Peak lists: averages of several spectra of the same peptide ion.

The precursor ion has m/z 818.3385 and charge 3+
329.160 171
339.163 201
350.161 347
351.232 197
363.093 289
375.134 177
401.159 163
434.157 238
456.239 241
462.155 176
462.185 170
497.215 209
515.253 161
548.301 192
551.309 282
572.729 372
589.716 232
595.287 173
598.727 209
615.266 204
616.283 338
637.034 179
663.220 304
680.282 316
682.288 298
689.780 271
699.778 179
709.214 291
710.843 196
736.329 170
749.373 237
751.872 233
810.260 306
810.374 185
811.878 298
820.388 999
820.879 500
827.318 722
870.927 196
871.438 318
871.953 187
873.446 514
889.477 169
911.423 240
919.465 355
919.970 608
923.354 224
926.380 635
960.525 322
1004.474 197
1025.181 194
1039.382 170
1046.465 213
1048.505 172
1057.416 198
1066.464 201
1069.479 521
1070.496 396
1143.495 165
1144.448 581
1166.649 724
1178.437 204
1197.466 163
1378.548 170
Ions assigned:
mz,ion
363.093,b3
434.157,a4
462.155,b4
572.729,y10++
616.283,y6-CH4SO
680.282,y6
699.778,y13-NH3++
709.214,b6
810.260,b7
827.318,y7
923.354,b8
926.380,y8
1057.416,y9
1144.448,y10
1178.437,b11-H2O
1378.548,b13-H2O
Peptide matches:
#1 C[Carbamidomethyl]SDVSC[Carbamidomethyl]TIDASLSMVM[Oxidation]GDDM[Oxidation]VK (confidence 90%)
Modifications: carbamidomethylation on C1, carbamidomethylation on C6, oxidation on M16 and oxidation on M20; Calculated mass: 2451.9936 Da; Matched intensity: 28%

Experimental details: The sample was taken from Zea mays. Fragmentation by CID.